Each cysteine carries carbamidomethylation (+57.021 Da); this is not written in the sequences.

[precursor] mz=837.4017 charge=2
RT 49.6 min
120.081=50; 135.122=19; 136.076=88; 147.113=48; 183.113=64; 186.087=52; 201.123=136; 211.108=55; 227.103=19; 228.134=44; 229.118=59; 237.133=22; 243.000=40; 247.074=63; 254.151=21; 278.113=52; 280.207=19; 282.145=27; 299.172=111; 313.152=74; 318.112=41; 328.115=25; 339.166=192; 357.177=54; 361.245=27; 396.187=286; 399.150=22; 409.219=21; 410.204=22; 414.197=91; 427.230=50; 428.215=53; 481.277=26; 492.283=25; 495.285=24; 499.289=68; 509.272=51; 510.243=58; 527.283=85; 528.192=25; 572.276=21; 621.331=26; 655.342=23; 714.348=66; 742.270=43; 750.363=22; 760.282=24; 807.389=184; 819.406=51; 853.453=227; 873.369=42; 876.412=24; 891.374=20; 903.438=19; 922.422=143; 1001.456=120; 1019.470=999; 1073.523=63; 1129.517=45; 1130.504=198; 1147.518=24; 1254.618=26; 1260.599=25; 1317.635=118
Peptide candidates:
* EVQGLQPN(+0.98)GEEMTLK: highly likely, 90%
Mods: deamidation on N8
Explained intensity: 73%
Bond coverage: 12 of 14
Protein: Ubiquitin-like modifier-activating enzyme 1 (UBA1, P22314)
Position in protein: 959-973
Peak assignments: y1 (147.113), internal-QG (186.087), a2 (201.123), b2-H2O (211.108), internal-VQ (228.134), b2 (229.118), internal-QGL (299.172), b3-H2O (339.166), b3 (357.177), y3 (361.245), b4-H2O (396.187), internal-PN(+0.98)GE (399.150), b4 (414.197), internal-QGLQ (427.230), y4 (492.283), a5 (499.289), b5-H2O (509.272), y9²⁺ (510.243), b5 (527.283), internal-PN(+0.98)GEE (528.192), y5 (621.331), b6 (655.342), y13-H2O²⁺ (714.348), y6 (750.363), y7 (807.389), y8 (922.422), y9-H2O (1001.456), y9 (1019.470), y10-H2O (1129.517), y10-NH3 (1130.504), y10 (1147.518), y11 (1260.599), y12 (1317.635)

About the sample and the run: The material is from Homo sapiens. Sample conditions: strain: HCA2-hTert; material: primary fibroblasts; genotype: ATG7 knockout; treatment: heavy SILAC labeling (13C6 Arg, 13C6 Lys); time: 6 days of labeling; medium: SILAC MEM with 15% dialyzed FBS; setting: confluent quiescent culture. Dissociation method: HCD.